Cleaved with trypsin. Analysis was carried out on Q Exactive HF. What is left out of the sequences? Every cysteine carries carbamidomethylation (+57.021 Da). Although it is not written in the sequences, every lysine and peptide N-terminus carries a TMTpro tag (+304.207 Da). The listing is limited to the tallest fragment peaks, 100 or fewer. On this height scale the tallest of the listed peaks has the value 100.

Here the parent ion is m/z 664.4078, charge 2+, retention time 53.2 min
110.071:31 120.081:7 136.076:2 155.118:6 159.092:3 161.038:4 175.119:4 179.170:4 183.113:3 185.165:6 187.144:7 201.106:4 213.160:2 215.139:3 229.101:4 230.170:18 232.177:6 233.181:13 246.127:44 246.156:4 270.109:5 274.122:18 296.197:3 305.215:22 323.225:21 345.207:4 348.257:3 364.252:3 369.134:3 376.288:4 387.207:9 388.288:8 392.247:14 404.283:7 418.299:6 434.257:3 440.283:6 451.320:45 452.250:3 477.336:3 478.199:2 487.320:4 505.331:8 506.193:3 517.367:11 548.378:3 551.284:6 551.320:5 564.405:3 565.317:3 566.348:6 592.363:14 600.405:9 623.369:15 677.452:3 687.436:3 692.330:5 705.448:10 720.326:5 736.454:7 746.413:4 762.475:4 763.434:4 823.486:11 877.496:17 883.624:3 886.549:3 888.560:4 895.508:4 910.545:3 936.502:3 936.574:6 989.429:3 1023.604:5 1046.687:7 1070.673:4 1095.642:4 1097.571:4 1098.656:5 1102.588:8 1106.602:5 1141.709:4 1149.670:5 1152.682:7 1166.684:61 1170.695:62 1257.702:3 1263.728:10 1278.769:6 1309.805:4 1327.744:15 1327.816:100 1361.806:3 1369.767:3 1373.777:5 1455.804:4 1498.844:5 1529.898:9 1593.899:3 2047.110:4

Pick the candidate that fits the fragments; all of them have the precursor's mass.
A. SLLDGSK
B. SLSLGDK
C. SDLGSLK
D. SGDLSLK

Option B. Ion matches (b and y): 6 for A, 12 for B, 5 for C and 6 for D.

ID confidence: firm
Fragment annotation:
305.215: whole tag
364.252: a1
392.247: b1
451.320: y1
477.336: a2
487.320: b2-H2O
505.331: b2
566.348: y2
592.363: b3
623.369: y3
677.452: a4
687.436: b4-H2O
705.448: b4
736.454: y4
762.475: b5
823.486: y5
877.496: b6
936.574: y6
1327.816: precursor